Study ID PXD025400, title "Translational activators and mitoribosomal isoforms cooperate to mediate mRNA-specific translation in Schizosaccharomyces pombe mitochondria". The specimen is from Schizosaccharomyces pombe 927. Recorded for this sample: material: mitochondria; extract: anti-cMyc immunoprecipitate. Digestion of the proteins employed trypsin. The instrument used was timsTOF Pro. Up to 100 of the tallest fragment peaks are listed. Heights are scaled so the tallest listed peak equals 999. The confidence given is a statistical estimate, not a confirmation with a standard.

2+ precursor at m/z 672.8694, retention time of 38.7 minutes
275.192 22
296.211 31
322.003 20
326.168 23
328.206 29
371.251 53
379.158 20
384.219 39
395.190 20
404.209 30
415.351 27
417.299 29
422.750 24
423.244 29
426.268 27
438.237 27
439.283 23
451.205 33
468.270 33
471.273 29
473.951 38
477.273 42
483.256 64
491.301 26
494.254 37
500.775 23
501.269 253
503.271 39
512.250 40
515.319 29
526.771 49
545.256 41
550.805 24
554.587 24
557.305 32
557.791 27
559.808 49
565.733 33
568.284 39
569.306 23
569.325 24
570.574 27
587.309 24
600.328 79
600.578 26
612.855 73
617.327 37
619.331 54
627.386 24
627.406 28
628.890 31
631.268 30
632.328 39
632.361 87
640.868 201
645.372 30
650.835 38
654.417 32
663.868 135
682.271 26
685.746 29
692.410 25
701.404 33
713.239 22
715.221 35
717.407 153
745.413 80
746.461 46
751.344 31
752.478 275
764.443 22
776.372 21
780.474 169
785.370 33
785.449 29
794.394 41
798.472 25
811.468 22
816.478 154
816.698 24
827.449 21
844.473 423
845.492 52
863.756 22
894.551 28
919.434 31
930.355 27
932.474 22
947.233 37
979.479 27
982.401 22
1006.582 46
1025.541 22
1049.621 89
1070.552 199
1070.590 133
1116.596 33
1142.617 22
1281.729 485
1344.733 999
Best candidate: RLQSM[Oxidation]IVPEAGK
Posterior probability: 0.90
PTMs: oxidation on M5 | Formula: C57H101N17O18S | Bond coverage: 5 of 11 | Protein's organism: Schizosaccharomyces pombe
Assigned peaks:
404.209  y4
501.269  y5
600.328  y6
632.328  b5
745.413  b6
844.473  b7
471.273  b8++
1070.552  b9
483.256  y5-H2O
780.474  b7-CH4SO
827.449  b7-NH3
526.771  b9-H2O++
717.407  a6
816.478  a7
640.868  precursor-CH4SO++
663.868  precursor-H2O++
1344.733  precursor